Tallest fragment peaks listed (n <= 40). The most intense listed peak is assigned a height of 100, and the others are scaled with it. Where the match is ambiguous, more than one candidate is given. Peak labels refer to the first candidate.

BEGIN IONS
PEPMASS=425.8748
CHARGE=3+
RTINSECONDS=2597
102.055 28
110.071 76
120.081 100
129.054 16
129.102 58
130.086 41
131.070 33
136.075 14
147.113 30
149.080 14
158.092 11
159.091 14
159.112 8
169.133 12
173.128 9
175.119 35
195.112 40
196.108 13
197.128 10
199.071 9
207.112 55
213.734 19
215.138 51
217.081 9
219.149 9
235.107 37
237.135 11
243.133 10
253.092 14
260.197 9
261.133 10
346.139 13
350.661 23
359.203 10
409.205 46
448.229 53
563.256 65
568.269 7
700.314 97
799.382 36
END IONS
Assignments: 175.119 -> y1 +R | 448.229 -> y3 +SW | 563.256 -> y4 +D | 700.314 -> y5 +H | 350.661 -> y5²⁺ | 799.382 -> y6 +V | 243.133 -> b2 +LE | 158.092 -> y1-NH3 | 215.138 -> a2 | 199.071 -> internal ES-H2O | 207.112 -> internal SF-CO | 217.081 -> internal ES | 235.107 -> internal SF | 237.135 -> internal VH | 253.092 -> internal HD | 102.055 -> immonium E | 110.071 -> immonium H | 120.081 -> immonium F | 159.091 -> immonium W
Peptide: LESFVHDSWR
Assignment confidence: confident, 99%
PTMs: none; Elemental formula: C58H82N16O17; Mass error: -1.4 ppm; Intensity explained: 63%; Bonds covered: 6 of 9; Taxon: Mus musculus

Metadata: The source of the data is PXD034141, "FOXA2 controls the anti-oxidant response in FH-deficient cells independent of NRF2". Source organism: Mus musculus. The proteins had been digested by trypsin. Spectra were recorded on Q Exactive HF using HCD fragmentation.